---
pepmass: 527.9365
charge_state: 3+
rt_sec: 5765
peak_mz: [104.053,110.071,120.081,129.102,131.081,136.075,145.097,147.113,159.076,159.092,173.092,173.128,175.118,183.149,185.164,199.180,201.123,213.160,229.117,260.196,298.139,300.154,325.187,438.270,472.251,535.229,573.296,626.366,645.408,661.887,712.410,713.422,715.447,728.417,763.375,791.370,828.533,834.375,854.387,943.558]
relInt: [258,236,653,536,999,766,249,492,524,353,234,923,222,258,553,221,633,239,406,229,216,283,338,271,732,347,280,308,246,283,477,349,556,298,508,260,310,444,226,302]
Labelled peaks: y1-H2O 129.102 | imm. Y 136.075 | a2 145.097 | y1 147.113 | b2 173.092 | y2-NH3 201.123 | y7 763.375
Top candidate: ATYEQILSDLTEAK (about even); or SIEAIIYSMTPAER selected as M+1 (less likely)
More than one peptide fits the precursor and some of the fragments.

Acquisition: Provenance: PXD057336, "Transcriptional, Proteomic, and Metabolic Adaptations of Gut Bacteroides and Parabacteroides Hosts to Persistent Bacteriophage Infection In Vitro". Proteolysis: trypsin. Which instrument and fragmentation? Orbitrap Exploris 480 and HCD.